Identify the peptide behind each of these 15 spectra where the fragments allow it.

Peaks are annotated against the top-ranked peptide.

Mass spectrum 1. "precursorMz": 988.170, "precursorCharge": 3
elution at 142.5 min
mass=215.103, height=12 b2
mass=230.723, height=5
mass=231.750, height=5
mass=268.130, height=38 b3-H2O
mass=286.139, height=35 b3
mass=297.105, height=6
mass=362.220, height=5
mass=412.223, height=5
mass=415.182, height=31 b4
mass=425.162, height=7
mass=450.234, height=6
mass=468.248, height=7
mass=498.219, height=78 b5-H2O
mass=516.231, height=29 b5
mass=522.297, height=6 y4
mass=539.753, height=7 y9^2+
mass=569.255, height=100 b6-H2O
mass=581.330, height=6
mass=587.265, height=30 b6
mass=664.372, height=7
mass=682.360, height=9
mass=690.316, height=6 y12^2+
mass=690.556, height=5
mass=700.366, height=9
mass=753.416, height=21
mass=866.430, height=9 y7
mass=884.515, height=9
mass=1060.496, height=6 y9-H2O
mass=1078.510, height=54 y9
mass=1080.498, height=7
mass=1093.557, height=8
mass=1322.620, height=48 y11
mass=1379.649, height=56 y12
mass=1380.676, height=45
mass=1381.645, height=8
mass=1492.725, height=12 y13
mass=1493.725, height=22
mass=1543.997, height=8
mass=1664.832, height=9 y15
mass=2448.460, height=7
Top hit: [+42.0106]-ATAETALPSISTLTALGPFPDTQDDFLK
Estimated probability: 0.90

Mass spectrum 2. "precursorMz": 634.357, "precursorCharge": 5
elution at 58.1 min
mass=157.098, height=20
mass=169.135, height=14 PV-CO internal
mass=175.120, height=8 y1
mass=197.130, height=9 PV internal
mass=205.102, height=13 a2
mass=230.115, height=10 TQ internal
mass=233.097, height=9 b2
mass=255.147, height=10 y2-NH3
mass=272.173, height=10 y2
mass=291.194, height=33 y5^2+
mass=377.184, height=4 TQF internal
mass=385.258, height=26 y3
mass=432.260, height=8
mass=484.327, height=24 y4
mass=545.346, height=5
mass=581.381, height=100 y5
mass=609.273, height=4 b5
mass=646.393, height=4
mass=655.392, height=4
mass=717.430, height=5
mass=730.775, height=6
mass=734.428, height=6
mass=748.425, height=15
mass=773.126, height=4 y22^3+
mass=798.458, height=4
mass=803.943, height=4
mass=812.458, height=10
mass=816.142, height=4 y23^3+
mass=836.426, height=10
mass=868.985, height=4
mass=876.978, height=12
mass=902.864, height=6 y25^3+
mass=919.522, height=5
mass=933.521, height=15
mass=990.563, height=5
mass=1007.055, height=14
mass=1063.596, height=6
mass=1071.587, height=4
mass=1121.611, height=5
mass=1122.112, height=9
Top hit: TMTQFLEQGEATLSVARRALAAQLPVLPR
Estimated probability: 0.90

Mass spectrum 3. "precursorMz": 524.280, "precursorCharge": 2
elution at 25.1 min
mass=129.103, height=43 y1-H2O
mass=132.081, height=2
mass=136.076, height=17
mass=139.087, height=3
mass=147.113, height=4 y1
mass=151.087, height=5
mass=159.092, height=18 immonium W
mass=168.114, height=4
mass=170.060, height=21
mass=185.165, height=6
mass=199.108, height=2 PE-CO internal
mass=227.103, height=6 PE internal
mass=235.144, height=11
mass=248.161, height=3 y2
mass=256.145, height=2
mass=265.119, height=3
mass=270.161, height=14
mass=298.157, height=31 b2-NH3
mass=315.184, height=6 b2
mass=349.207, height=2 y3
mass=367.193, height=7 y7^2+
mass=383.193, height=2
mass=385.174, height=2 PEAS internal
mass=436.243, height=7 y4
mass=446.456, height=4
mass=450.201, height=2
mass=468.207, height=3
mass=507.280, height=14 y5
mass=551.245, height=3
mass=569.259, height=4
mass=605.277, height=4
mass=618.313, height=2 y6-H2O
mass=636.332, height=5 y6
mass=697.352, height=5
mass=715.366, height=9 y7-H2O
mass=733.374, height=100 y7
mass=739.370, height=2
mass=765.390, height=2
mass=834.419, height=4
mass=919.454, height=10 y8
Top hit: KWPEASTTK
Estimated probability: 0.99

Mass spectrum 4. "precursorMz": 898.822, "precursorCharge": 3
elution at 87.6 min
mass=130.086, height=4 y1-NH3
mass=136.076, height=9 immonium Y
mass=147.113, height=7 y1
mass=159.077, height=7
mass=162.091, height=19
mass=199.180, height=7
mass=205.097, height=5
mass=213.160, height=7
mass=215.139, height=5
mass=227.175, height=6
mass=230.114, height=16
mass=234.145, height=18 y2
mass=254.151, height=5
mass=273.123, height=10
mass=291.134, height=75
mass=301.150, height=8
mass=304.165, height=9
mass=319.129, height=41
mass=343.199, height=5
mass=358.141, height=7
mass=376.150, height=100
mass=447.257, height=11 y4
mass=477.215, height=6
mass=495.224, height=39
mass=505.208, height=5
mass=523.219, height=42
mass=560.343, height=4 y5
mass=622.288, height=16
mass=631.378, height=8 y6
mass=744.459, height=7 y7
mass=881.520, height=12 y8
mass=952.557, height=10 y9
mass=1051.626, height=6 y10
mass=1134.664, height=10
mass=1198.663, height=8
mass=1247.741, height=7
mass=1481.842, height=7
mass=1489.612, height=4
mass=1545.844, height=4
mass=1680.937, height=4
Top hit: [+43.0058]-EYGFVLLTGAASFIMVAHLAINVSK
Estimated probability: 0.90

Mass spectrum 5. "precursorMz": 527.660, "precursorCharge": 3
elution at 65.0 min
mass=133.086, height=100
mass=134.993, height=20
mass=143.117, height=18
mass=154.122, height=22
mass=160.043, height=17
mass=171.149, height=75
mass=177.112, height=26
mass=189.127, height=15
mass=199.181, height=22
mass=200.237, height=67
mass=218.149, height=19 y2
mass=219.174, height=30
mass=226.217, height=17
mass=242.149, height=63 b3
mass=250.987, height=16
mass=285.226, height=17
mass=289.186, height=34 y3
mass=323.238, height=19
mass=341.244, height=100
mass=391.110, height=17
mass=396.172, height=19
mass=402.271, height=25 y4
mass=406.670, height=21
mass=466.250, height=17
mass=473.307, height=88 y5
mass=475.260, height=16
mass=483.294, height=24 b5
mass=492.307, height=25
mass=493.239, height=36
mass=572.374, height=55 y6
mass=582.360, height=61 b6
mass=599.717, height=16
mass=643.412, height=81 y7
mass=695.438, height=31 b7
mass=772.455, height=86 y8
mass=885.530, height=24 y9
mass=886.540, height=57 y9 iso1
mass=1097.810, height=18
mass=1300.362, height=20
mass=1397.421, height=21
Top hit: AGIIQVLLEAVAIAAK selected as M+1
Estimated probability: 0.90

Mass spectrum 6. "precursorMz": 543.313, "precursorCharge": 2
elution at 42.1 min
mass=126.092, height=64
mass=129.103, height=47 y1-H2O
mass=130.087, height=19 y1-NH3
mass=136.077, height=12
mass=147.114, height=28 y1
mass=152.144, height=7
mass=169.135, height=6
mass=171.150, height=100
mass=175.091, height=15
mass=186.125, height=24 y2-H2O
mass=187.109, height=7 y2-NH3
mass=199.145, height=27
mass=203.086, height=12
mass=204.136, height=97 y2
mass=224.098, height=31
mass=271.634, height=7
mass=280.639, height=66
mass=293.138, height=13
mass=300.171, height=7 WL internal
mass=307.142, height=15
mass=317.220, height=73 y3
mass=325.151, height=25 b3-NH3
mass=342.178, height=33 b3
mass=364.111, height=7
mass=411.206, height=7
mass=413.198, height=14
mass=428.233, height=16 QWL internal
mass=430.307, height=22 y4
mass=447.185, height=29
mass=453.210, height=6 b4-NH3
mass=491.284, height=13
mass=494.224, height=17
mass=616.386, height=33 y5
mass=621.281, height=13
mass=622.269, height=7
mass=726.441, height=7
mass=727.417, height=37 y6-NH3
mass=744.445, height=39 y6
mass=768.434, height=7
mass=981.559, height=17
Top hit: [+42.0106]-NGKQWLLGK
Estimated probability: 0.99

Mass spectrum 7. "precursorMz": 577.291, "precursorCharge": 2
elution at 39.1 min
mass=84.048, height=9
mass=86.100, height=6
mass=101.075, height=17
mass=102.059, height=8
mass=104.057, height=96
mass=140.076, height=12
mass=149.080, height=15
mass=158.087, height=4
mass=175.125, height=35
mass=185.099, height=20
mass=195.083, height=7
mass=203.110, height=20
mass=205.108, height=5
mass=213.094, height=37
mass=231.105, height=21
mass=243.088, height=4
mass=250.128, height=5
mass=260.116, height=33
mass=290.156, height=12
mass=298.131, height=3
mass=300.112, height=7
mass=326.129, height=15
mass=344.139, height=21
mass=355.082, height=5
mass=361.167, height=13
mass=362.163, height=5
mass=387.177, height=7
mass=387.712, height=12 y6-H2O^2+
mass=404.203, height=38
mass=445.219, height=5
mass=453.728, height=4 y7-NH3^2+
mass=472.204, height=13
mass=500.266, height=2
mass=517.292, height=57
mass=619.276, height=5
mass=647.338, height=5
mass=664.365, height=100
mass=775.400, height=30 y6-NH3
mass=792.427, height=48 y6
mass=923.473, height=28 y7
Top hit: ETMKFLNDR
Estimated probability: 0.90

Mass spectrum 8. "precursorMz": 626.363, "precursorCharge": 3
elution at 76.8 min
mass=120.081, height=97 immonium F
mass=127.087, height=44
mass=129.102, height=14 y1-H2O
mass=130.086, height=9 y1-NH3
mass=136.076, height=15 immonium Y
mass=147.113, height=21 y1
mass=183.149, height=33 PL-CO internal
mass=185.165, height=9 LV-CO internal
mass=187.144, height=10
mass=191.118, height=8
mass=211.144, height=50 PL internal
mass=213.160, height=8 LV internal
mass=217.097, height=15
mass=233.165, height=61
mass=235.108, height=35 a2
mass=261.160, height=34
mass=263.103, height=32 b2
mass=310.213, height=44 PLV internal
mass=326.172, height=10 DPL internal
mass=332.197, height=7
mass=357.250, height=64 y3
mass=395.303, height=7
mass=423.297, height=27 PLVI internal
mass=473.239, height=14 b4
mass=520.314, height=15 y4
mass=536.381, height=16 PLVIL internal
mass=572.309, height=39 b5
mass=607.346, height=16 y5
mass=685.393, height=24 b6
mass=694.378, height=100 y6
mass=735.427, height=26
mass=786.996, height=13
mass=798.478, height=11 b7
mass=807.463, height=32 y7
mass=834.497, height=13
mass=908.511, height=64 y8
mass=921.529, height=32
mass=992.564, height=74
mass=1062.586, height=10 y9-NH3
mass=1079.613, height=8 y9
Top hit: FDPLVILK[+43.0058]TLSSYPIK
Estimated probability: 0.99

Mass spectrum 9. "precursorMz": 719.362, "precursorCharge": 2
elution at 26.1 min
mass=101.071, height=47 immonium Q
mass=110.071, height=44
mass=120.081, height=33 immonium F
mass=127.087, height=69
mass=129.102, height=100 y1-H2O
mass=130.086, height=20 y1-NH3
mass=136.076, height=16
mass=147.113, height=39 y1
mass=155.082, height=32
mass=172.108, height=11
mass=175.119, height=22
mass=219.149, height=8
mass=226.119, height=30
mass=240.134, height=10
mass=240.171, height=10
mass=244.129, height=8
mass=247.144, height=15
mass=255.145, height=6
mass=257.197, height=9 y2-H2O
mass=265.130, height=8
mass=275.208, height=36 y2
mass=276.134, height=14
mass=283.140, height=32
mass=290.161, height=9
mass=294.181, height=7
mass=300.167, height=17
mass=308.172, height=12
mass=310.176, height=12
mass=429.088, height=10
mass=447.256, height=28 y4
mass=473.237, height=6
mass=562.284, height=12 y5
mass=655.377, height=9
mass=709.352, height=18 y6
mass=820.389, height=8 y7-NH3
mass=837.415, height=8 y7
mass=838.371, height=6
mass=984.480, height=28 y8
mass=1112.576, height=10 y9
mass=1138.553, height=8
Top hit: [+43.0058]-GPQKFQFDGDKK
Estimated probability: 0.80
Alternatives: GPQK[+43.0058]FQFDGDKK, 0.15

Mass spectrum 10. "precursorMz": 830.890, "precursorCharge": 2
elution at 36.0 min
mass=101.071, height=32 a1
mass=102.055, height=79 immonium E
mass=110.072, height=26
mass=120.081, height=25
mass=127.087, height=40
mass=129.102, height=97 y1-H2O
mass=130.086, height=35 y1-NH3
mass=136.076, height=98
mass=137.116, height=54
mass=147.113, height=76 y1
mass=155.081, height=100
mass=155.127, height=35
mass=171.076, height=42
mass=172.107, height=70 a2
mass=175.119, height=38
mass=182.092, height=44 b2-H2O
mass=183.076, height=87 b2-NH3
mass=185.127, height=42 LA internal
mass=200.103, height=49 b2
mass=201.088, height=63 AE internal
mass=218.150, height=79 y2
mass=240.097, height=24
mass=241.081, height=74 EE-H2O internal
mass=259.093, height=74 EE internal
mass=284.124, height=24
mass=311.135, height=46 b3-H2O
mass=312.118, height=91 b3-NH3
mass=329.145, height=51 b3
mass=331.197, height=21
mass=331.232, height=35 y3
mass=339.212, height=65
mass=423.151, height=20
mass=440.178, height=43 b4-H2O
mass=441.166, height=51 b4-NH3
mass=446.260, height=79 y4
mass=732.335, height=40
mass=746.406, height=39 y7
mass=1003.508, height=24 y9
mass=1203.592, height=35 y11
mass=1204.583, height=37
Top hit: QAEEAEEQSNVN[+0.9840]LAK
Estimated probability: 0.95

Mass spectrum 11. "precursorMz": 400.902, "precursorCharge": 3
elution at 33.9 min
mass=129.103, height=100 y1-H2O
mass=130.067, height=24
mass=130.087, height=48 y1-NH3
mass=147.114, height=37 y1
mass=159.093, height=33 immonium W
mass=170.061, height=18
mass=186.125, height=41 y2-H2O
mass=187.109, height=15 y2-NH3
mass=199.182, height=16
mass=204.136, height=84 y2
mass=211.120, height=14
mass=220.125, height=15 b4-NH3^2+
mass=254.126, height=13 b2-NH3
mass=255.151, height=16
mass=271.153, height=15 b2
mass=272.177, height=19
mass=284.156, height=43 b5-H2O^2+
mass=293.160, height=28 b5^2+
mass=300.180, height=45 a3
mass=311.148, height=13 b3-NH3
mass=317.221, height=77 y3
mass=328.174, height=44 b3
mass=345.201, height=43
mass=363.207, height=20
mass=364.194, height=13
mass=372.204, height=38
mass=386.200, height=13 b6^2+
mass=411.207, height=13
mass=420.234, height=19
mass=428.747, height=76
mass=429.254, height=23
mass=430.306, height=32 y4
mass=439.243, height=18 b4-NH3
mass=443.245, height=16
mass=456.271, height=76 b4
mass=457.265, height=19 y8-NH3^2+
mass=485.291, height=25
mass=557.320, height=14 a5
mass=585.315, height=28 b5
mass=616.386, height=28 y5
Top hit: RNGKQ[+0.9840]WLLGK
Estimated probability: 0.99

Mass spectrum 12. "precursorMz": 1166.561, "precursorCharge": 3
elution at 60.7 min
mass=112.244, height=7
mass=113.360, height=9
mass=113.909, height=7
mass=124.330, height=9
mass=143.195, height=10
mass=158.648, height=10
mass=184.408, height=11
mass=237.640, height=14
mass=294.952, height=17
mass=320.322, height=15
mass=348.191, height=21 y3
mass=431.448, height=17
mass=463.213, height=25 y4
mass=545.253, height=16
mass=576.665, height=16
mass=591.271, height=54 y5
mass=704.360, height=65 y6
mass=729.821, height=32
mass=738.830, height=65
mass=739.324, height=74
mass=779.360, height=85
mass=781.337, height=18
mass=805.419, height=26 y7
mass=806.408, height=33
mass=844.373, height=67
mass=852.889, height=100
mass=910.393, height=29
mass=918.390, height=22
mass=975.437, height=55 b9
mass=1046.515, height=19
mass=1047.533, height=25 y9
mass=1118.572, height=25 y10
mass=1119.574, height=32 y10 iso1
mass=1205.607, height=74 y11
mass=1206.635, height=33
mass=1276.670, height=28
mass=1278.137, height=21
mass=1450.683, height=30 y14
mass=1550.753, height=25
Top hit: TPLM[+15.9949]MAAENGQTNTVEMLVSSASAELTLQDNSK
Estimated probability: 0.45
Alternatives: TPLMM[+15.9949]AAENGQTNTVEMLVSSASAELTLQDNSK, 0.45

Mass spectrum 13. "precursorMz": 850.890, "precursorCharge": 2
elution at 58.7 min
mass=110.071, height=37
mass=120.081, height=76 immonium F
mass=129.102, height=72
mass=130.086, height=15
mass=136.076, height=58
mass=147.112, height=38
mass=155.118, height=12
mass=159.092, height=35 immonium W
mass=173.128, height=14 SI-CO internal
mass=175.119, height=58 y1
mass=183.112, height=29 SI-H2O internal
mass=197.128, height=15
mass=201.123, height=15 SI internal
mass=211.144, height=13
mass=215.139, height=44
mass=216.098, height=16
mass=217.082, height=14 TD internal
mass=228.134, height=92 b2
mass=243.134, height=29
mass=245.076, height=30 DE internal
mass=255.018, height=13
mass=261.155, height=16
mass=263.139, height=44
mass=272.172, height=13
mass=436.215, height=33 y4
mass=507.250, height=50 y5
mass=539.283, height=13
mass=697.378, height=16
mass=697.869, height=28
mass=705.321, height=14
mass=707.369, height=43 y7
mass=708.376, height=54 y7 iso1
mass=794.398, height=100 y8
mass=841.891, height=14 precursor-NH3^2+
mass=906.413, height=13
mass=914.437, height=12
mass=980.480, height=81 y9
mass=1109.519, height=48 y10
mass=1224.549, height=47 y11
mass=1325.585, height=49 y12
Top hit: LNFTDEWSSIASSSR selected as M+1
Estimated probability: 0.70
Alternatives: LN[+0.9840]FTDEWSSIASSSR, 0.20

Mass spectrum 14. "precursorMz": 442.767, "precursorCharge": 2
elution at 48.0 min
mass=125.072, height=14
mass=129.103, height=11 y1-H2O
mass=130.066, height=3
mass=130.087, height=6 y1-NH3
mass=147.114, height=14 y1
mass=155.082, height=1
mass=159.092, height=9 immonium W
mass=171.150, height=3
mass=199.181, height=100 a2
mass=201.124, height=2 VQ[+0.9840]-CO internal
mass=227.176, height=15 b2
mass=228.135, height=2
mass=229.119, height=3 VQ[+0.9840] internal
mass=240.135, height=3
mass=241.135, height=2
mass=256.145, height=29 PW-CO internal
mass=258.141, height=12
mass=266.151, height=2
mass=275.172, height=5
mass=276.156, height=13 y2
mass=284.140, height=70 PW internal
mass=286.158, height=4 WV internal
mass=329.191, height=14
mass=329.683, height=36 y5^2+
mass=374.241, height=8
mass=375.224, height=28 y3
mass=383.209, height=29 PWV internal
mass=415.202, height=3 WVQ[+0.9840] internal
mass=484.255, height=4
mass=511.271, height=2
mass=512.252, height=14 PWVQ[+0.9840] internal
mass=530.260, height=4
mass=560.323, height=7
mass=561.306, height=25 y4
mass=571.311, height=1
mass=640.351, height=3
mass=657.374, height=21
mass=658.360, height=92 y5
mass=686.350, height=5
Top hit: LIPWVQ[+0.9840]K
Estimated probability: 0.99

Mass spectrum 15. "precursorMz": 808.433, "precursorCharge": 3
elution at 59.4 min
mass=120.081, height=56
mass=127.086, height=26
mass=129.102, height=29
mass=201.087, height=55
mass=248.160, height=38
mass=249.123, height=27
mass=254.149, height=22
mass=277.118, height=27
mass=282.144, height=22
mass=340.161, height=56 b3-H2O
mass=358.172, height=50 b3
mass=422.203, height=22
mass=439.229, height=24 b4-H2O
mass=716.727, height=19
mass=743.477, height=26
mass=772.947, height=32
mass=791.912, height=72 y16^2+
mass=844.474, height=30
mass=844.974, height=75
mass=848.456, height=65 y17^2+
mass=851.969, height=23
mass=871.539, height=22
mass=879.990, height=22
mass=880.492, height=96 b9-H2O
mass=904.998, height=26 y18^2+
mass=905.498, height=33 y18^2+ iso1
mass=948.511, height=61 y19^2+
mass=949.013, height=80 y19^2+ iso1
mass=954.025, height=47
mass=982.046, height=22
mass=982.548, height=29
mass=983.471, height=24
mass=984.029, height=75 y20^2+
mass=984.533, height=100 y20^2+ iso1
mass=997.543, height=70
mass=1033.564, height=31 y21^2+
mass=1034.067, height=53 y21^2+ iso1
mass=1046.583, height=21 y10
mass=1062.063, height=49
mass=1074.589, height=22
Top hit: [+43.0058]-EGKVASLIGVEGGHSIDSSLGVLR
Estimated probability: 0.90

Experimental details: Species: Homo sapiens. The peptides result from digestion with trypsin. Fragmentation technique: HCD.